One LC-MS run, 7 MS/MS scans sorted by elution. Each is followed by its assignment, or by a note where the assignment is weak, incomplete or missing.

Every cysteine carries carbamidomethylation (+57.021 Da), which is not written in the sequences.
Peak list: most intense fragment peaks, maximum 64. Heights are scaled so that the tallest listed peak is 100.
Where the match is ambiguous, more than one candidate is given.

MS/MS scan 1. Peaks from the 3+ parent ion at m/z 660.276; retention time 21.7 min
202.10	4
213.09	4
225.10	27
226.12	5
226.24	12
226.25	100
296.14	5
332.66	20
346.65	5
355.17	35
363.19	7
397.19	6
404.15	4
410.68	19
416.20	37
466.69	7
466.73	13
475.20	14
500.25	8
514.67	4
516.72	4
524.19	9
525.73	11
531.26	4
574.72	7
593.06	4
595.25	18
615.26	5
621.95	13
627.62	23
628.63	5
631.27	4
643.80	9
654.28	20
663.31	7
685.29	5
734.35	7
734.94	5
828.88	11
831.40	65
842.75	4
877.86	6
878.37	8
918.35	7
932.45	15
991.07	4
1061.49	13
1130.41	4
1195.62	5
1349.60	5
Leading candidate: SHATES(ph)PQETPAYHSEK (fairly confident)
Modifications: phosphorylation on S6; Precursor neutral mass: 1977.806 Da
Interpreted peaks: 363.19 y3, 500.25 y4, 663.31 y5, 734.35 y6, 831.40 y7, 416.20 y7^2, 932.45 y8, 466.73 y8^2, 1061.49 y9, 531.26 y9^2, 643.80 y11^2, 877.86 y15^2, 631.27 y16^3, 225.10 b2, 296.14 b3, 397.19 b4, 918.35 b8, 524.19 b9^2, 574.72 b10^2, 828.88 y15-H3PO4^2, 595.25 b6-H3PO4, 346.65 b7-H3PO4^2, 410.68 b8-H3PO4^2, 475.20 b9-H3PO4^2, 1130.41 b10-H2O, 525.73 b10-H3PO4^2, 627.62 prec-H3PO4^3, 654.28 prec-H2O^3, 226.12 int PQ

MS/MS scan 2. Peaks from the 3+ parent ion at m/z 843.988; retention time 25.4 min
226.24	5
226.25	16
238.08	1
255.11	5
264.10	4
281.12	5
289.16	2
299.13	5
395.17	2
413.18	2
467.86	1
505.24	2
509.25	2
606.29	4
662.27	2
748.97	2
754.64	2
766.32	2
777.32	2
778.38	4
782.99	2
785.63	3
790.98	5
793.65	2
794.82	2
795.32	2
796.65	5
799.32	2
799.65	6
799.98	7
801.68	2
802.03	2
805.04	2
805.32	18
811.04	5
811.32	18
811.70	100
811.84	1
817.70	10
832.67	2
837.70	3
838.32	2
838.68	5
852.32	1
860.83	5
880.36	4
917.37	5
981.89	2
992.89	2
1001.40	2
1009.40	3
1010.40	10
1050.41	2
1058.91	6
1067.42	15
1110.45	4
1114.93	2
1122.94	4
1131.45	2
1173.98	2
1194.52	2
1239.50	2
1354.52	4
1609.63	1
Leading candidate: S(ph)TQNGEINDHDETENCTSENR (leaning); ST(ph)QNGEINDHDETENCTSENR (doubtful)
Precursor neutral mass: 2528.942 Da
Interpreted peaks for the leading candidate: 289.16 y2, 505.24 y4, 606.29 y5, 766.32 y6, 880.36 y7, 1009.40 y8, 1110.45 y9, 1239.50 y10, 1354.52 y11, 860.83 y14^2, 917.37 y15^2, 981.89 y16^2, 1010.40 y17^2, 1067.42 y18^2, 1131.45 y19^2, 754.64 y19^3, 852.32 y14-NH3^2, 1001.40 y17-H2O^2, 1058.91 y18-NH3^2, 1122.94 y19-NH3^2, 299.13 b3-H3PO4, 413.18 b4-H3PO4, 811.32 prec-H3PO4^3, 838.32 prec-NH3^3

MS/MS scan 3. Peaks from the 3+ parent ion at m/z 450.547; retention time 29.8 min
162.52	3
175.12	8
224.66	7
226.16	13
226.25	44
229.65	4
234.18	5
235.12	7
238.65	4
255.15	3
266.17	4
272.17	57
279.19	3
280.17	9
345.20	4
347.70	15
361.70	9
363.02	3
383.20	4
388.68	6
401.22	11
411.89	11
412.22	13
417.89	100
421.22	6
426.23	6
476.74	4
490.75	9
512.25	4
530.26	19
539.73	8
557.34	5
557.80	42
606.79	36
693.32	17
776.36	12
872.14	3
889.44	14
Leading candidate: HPKLT(ph)YEEPR (confident)
Modifications: phosphorylation on T5; Taxon: Arabidopsis thaliana; Precursor neutral mass: 1348.619 Da
Interpreted peaks: 175.12 y1, 272.17 y2, 401.22 y3, 530.26 y4, 693.32 y5, 606.79 y9^2, 235.12 b2, 238.65 b4^2, 539.73 b8^2, 255.15 y2-NH3, 383.20 y3-H2O, 512.25 y4-H2O, 776.36 y6-H3PO4, 388.68 y6-H3PO4^2, 889.44 y7-H3PO4, 557.80 y9-H3PO4^2, 345.20 b3-H2O, 229.65 b4-H2O^2, 280.17 b5-H3PO4^2, 361.70 b6-H3PO4^2, 426.23 b7-H3PO4^2, 490.75 b8-H3PO4^2, 417.89 prec-H3PO4^3, 226.16 int PK

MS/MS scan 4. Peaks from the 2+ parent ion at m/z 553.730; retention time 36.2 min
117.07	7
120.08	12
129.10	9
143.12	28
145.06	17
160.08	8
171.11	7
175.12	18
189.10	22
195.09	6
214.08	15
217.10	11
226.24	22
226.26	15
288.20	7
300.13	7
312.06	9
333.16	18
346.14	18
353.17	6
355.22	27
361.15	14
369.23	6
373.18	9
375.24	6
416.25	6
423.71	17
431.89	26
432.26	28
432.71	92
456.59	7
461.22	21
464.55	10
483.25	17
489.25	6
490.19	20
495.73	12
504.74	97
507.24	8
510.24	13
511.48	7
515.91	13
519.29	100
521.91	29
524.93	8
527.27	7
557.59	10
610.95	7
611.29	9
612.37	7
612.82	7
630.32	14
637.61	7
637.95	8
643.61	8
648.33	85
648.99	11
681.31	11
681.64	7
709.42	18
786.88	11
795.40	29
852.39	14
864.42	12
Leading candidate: SGS(ph)FESGSLR (confident)
Modifications: phosphorylation on S3; Precursor neutral mass: 1105.445 Da
Interpreted peaks: 175.12 y1, 288.20 y2, 375.24 y3, 432.26 y4, 519.29 y5, 648.33 y6, 795.40 y7, 145.06 b2, 312.06 b3, 630.32 y6-H2O, 864.42 y8-H3PO4, 432.71 y8-H3PO4^2, 461.22 y9-H3PO4^2, 214.08 b3-H3PO4, 361.15 b4-H3PO4, 490.19 b5-H3PO4, 117.07 a2, 504.74 prec-H3PO4^2, 120.08 immonium F

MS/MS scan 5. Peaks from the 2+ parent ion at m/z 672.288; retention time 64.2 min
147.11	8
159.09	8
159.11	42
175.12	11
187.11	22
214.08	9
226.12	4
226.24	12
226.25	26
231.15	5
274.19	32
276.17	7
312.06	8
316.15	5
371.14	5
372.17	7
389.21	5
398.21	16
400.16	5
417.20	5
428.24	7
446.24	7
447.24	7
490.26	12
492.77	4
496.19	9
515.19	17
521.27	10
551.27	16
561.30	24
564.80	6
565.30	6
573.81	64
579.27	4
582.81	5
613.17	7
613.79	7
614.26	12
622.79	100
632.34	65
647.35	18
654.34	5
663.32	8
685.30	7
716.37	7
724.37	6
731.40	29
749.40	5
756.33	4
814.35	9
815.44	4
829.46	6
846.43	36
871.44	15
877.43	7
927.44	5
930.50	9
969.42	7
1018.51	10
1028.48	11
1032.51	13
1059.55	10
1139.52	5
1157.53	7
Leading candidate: SGS(ph)WDVAATDVR (fairly confident); S(ph)GSWDVAATDVR (doubtful)
Modifications: phosphorylation on S3; Precursor neutral mass: 1342.561 Da
Interpreted peaks for the leading candidate: 175.12 y1, 274.19 y2, 389.21 y3, 490.26 y4, 561.30 y5, 632.34 y6, 731.40 y7, 846.43 y8, 1032.51 y9, 312.06 b3, 613.17 b5, 551.27 y10-H3PO4^2, 214.08 b3-H3PO4, 400.16 b4-H3PO4, 515.19 b5-H3PO4, 614.26 b6-H3PO4, 685.30 b7-H3PO4, 756.33 b8-H3PO4, 316.15 int TDV, 159.09 immonium W

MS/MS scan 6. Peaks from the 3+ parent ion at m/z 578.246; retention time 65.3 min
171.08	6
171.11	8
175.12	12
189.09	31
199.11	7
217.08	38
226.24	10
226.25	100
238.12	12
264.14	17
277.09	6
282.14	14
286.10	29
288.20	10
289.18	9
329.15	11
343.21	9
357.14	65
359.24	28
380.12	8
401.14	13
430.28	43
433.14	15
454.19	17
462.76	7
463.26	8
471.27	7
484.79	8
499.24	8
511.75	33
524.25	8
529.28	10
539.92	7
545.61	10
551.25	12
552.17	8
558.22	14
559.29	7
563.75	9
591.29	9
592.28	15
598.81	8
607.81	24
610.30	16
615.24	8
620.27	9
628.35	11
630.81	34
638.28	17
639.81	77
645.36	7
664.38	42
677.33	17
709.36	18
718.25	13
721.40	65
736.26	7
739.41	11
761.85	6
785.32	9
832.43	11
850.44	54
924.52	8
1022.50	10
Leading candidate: SES(ph)APPSM(ox)EGSFAALR (leaning); S(ph)ESAPPSM(ox)EGSFAALR (doubtful)
Precursor neutral mass: 1731.716 Da
Interpreted peaks for the leading candidate: 175.12 y1, 288.20 y2, 359.24 y3, 430.28 y4, 289.18 y5^2, 664.38 y6, 721.40 y7, 850.44 y8, 499.24 y9^2, 591.29 y11^2, 639.81 y12^2, 217.08 b2, 552.17 b5, 736.26 b7, 832.43 y8-H2O, 559.29 y11-CH4SO^2, 607.81 y12-CH4SO^2, 630.81 y12-H2O^2, 286.10 b3-H3PO4, 357.14 b4-H3PO4, 454.19 b5-H3PO4, 551.25 b6-H3PO4, 638.28 b7-H3PO4, 718.25 b7-H2O, 785.32 b8-H3PO4, 189.09 a2, 264.14 int PPS-H2O, 277.09 int M(ox)E, 282.14 int PPS, 558.22 int PPSM(ox)E, 615.24 int PPSM(ox)EG

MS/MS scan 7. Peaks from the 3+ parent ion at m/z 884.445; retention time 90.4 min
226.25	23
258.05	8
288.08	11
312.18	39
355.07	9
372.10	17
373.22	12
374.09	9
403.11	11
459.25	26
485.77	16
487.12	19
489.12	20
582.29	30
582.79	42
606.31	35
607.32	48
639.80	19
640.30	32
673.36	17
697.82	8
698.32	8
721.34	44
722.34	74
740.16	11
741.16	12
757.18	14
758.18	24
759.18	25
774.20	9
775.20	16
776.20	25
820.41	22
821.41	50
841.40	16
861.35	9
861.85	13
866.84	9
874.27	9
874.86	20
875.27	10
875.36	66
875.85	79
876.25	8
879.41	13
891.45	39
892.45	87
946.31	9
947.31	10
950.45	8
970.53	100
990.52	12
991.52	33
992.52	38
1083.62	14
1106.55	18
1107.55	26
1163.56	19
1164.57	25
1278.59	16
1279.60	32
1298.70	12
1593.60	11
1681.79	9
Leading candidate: S(ph)RSNVAALAASSSASQLPSLGAATPTR (leaning); SRS(ph)NVAALAASSSASQLPSLGAATPTR (doubtful)
Precursor neutral mass: 2650.313 Da
Interpreted peaks for the leading candidate: 373.22 y3, 673.36 y7, 970.53 y10, 485.77 y10^2, 1083.62 y11, 1298.70 y13, 879.41 b8, 950.45 b9, 1681.79 b17, 841.40 b17^2

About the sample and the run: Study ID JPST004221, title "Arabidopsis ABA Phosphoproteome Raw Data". The sample was obtained from Arabidopsis thaliana. Sample details: strain: Col-0; genotype: wild type; material: root; treatment: abscisic acid (ABA); dose: 50 µM; time: 0 min; extract: phosphopeptide enrichment (HAMMOC). For digestion, trypsin was used. Fragmentation by HCD; spectra measured on Q Exactive.